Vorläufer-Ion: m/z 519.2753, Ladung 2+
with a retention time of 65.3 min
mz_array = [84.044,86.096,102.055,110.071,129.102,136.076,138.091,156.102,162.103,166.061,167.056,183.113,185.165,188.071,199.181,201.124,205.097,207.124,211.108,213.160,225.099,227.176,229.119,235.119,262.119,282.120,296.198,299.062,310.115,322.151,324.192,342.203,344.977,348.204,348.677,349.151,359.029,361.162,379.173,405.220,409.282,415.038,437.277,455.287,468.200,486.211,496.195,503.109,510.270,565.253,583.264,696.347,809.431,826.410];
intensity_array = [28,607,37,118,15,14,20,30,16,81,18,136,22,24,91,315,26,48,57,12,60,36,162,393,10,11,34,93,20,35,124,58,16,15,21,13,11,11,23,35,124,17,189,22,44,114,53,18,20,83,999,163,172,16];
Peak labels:
205.10 → y1 +W
262.12 → y2 +G
349.15 → y3 +S
486.21 → y4 +H
583.26 → y5 +P
696.35 → y6 +I
348.68 → y6^2
809.43 → y7 +I
405.22 → y7^2
229.12 → b2 +EV
342.20 → b3 +I
455.29 → b4 +I
468.20 → y4-H2O
565.25 → y5-H2O
211.11 → b2-H2O
324.19 → b3-H2O
437.28 → b4-H2O
102.06 → a1
201.12 → a2
510.27 → prec-H2O^2
185.17 → int(VI-CO)
199.18 → int(II-CO)
207.12 → int(PH-CO)
213.16 → int(VI)
225.10 → int(HS)
227.18 → int(II)
235.12 → int(PH)
282.12 → int(HSG)
322.15 → int(PHS)
348.20 → int(IPH)
379.17 → int(PHSG)
84.04 → immonium E-H2O
86.10 → immonium L/I
110.07 → immonium H
Likeliest peptide: EVIIPHSGW (secure)
Modified residues: none
Molecular formula: C49H72N12O13
Mass error: +1.8 ppm
Matched intensity: 84%
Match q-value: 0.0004
Protein: Catenin delta-1 (CTNND1, O60716)
Protein's organism: Homo sapiens

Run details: The biological source of the sample is Homo sapiens. Conditions of this sample: run type: fraction series; strain: SK-N-MC expressing HLA-A*02:01; material: cells; health: Ewing sarcoma; treatment: interferon gamma; dose: 100 IU/mL; time: 24 h; extract: HLA class I peptides (bb7.2 immunoprecipitation); fraction: 2. No protease was used to prepare these peptides. Fragment spectra were generated by HCD and measured on Orbitrap Fusion.